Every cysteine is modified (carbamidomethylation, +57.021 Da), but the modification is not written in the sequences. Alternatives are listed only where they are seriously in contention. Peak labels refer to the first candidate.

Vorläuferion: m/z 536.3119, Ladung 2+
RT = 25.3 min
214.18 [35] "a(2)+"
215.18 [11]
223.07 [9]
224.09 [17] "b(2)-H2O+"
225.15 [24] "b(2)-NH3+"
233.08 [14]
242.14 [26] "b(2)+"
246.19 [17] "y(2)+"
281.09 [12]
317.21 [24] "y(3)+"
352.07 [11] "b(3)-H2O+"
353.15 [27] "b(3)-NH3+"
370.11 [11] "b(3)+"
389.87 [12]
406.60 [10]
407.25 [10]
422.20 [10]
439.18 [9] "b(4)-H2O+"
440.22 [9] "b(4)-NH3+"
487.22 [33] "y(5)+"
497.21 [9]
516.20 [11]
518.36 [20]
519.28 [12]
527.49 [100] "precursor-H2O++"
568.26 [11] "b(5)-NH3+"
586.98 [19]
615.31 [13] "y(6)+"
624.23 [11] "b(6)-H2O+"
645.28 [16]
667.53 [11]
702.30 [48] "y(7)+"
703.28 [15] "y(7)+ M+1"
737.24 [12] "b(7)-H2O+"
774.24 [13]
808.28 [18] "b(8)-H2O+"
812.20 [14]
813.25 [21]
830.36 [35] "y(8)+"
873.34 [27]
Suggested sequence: QLQSQGLAVK (confident)
PTMs: none
Calculated monoisotopic mass: 1070.6084 Da
Explained intensity: 66%
Protein's organism: Bacillus subtilis
Observed mass: 1070.609 Da
Stretches of unproven order: Q1-L2, G6-L7, V9-K10

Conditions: The sample comes from Bacillus subtilis subsp. subtilis NCIB 3610 = ATCC 6051 = DSM 10. The sample: strain: NCIB 3610; material: pellicle biofilm cells; time: 28 h. Enzyme used for proteolysis: trypsin. Fragmented by HCD. Expect fragment mass errors of up to 0.5 m/z.